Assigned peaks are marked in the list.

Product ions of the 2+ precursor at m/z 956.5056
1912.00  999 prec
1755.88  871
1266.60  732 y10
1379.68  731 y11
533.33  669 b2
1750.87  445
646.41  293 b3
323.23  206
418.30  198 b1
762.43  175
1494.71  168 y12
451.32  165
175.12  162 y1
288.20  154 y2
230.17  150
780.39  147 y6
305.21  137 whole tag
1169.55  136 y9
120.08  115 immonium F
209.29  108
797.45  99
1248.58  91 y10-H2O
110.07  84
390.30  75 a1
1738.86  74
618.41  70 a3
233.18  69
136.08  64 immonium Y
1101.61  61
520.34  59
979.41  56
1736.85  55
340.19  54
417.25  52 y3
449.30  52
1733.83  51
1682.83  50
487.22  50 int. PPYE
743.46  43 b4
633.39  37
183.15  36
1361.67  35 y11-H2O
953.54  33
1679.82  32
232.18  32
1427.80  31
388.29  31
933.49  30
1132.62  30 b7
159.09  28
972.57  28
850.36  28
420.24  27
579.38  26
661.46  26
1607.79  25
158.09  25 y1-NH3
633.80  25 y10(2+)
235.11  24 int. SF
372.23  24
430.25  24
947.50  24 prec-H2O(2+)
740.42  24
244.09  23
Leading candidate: [TMTpro]-LDLPPYESFEELR
Probability: 0.99
Alternatives: none found
Mods: a TMTpro tag on the N-terminus | Precursor error: +0.8 ppm | Explained intensity: 60% | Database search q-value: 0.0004 | Neutral mass: 1910.997 Da | Order not fixed by the main ion series: P5-E7, S8-E10

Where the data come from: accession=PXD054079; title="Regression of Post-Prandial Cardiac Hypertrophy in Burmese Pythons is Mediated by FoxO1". Biological source: Python bivittatus. Recorded for this sample: material: heart ventricle tissue; mixed: pooled feeding timepoints (TMT multiplex). Proteolytic enzyme: trypsin. Mass spectrometer: Q Exactive HF-X. Note that fragments of known charge are reported as if singly charged.